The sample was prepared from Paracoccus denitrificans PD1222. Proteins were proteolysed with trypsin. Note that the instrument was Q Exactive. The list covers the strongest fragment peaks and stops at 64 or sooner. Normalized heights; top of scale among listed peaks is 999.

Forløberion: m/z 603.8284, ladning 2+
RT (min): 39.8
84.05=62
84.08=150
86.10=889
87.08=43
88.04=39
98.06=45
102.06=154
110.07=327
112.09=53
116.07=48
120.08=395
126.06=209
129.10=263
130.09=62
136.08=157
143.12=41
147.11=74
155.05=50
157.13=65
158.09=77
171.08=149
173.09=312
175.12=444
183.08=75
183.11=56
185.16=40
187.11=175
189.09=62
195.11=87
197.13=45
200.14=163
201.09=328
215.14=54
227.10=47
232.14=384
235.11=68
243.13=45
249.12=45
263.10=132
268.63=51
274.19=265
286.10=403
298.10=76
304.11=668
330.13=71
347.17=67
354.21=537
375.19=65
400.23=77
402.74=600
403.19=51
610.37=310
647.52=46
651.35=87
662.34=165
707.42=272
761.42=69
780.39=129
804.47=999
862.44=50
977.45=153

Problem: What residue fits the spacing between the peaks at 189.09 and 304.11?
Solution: Difference 115.02, in line with aspartate (D) (residue mass 115.03).

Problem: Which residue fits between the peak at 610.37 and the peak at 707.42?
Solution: Subtraction gives 97.05, which matches the residue mass of proline (P) (97.05).

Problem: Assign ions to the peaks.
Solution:
- 86.10: imm. L/I
- 88.04: imm. D
- 112.09: imm. R-17
- 158.09: y1-17
- 171.08: b2-18
- 175.12: y1
- 189.09: b2
- 195.11: internal-PP
- 197.13: internal-VP
- 232.14: y2
- 286.10: b3-18
- 304.11: b3
- 354.21: y7^2
- 400.23: y4
- 402.74: y8^2
- 610.37: y6
- 707.42: y7
- 804.47: y8

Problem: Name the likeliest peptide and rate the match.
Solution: STDVPPPIPAGR
Est. probability: 99%
Competing matches: n/a

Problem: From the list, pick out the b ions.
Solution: b2 and b3.

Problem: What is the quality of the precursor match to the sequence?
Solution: The error is +1.5 ppm relative to the theoretical m/z of 603.8275.